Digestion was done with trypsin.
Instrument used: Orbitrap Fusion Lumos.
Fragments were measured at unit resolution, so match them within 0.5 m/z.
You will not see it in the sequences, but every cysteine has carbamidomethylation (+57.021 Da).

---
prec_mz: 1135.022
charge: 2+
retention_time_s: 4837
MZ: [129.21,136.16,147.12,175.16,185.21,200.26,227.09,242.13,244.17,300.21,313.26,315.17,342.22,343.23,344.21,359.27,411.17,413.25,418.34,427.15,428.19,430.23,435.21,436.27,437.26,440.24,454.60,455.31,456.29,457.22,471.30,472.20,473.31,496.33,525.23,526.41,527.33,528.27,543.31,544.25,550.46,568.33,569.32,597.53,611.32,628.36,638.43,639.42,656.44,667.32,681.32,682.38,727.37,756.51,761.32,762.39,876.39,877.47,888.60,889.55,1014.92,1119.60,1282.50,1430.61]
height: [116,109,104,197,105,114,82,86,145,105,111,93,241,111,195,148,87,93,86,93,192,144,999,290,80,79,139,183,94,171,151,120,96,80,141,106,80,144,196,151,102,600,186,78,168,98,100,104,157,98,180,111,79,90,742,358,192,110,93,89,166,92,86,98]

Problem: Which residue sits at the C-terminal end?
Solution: It is arginine (R).

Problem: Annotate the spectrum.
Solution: 175.16 = y1 +R; 435.21 = y3 +PY; 761.32 = y6 +PND; 876.39 = y7 +D; 1119.60 = y9 +QD; 1282.50 = y10 +Y; 185.21 = b2 +LA; 313.26 = b3 +Q; 428.19 = b4 +D; 543.31 = b5 +D; 656.44 = b6 +L; 411.17 = b4-17; 525.23 = b5-18; 628.36 = a6; 136.16 = Imm-Y; 436.27 = y3+i; 762.39 = y6+i; 877.47 = y7+i

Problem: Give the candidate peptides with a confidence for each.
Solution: LAQDDLLAFYQDDPNDPYR (99%)

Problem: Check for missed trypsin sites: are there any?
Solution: None.

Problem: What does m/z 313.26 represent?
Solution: Peak at m/z 313.26, assigned b3: the first 3 residues (LAQ), charge 1+.

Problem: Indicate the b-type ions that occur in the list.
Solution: b2, b3, b4, b5 and b6.